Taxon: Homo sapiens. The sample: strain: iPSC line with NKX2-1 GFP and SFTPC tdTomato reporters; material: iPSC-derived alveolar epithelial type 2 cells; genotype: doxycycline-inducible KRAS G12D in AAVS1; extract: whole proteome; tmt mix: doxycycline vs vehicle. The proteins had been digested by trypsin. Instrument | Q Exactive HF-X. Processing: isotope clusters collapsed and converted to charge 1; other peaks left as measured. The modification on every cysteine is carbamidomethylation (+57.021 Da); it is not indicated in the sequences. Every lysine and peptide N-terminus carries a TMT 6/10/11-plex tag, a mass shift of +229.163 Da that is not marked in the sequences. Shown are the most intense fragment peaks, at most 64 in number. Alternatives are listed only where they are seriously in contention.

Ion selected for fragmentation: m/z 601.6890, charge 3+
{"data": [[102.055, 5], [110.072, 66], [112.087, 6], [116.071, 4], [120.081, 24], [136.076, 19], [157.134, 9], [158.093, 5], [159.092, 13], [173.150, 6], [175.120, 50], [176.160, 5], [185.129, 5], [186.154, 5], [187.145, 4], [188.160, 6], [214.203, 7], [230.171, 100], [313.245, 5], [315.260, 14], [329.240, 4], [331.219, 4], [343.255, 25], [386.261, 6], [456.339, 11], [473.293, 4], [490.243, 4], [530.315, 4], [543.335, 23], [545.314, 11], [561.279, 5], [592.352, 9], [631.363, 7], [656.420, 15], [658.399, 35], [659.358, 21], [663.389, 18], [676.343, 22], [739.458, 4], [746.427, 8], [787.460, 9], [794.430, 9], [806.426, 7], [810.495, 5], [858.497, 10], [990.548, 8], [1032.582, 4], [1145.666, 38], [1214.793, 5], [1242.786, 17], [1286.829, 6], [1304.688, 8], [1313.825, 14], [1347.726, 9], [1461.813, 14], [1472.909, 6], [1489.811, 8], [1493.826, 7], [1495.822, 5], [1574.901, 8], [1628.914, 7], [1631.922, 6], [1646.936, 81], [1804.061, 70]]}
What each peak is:
175.120	y1
490.243	y3
561.279	y4
1032.582	y6
1145.666	y7
1347.726	y9
343.255	b1
456.339	b2
658.399	b4
1242.786	b7
1313.825	b8
158.093	y1-NH3
315.260	a1
1214.793	a7
102.055	imm. E
112.087	imm. R-NH3
159.092	imm. W
230.171	cleaved tag
Putative IDs:
* LISDINKAWER - firm
PTMs: only the fixed ones
Monoisotopic mass: 1802.0456 Da
Precursor error: -0.2 ppm
Intensity explained: 37%
Bond coverage: 7 of 10
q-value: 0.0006
Precursor neutral mass: 1802.045 Da
Stretches of unproven order: S3-D4, N6-K7, W9-E10